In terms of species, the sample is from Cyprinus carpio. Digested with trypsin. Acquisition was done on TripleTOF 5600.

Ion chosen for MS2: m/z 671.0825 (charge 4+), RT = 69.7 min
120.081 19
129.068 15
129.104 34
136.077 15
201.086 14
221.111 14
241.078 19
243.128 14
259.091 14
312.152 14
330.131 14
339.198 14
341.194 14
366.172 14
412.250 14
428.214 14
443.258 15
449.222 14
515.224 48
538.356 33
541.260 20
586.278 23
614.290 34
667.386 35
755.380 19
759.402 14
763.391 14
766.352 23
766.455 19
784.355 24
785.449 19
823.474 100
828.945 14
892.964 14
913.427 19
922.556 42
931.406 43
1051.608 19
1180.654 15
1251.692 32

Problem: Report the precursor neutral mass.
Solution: 2680.301 Da = 4 × (m/z − 1.00728).

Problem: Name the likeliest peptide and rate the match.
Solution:
1. TFEHVTSEIGAEEAEEVGVEHLLR (secure)

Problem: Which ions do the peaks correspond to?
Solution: 120.081 immonium F | 201.086 internal AE | 259.091 internal EE | 330.131 internal AEE | 412.250 y7++ | 515.224 b4 | 538.356 y4 | 614.290 b5 | 667.386 y5 | 755.380 y13++ | 766.455 y6 | 784.355 b7-H2O | 823.474 y7 | 922.556 y8 | 931.406 b8 | 1051.608 y9 | 1180.654 y10 | 1251.692 y11

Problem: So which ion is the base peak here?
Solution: The ion observed at m/z 823.474 is y7. It represents the last 7 residues (GVEHLLR), charge 1+.

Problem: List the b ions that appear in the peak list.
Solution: b4, b5 and b8.

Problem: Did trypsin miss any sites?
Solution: The peptide contains none.

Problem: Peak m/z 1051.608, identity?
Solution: m/z 1051.608 is assigned as y9, that is, the last 9 residues (EVGVEHLLR), charge 1+.